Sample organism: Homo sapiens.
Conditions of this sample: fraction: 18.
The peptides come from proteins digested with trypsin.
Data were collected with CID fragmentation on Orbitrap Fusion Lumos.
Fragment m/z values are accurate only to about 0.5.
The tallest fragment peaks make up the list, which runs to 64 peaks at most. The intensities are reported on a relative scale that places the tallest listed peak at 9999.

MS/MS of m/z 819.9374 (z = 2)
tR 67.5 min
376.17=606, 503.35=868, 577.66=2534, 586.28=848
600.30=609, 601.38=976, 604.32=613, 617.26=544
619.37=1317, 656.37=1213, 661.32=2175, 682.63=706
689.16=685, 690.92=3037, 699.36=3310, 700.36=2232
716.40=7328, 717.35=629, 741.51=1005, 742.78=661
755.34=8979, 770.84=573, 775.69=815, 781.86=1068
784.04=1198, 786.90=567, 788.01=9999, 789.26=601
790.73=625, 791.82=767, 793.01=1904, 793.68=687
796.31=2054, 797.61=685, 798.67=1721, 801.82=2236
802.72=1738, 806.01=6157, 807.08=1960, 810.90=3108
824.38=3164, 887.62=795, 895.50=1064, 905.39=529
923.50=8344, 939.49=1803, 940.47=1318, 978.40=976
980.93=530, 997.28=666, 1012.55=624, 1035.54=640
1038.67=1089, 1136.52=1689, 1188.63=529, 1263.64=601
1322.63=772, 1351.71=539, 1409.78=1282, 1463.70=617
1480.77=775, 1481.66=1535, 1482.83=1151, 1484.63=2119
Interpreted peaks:
| m/z | ion |
|---|---|
| 619.37 | y5 |
| 716.40 | y6 |
| 978.40 | y8 |
| 1035.54 | y9 |
| 1136.52 | y10 |
| 1322.63 | y12 |
| 503.35 | b3 |
| 604.32 | b4 |
| 661.32 | b5 |
| 824.38 | b6 |
| 923.50 | b7 |
| 1188.63 | b10 |
| 1351.71 | b11 |
| 601.38 | y5-18 |
| 699.36 | y6-17 |
| 586.28 | b4-18 |
| 905.39 | b7-18 |
| 895.50 | a7 |
| 810.90 | prec-18^2+ |
| 717.35 | y6 iso1 |
Best match: (+229.16)-SGETGYVPPAYLR (prob. 99%)
Modifications: a TMT 6/10/11-plex tag on the N-terminus
Calculated monoisotopic mass: 1637.8616 Da
Mass error: -0.8 ppm
Bond coverage: 9 of 12
Precursor neutral mass: 1637.860 Da
Residues whose order the peaks leave open: G2-E3, P9-A10, L12-R13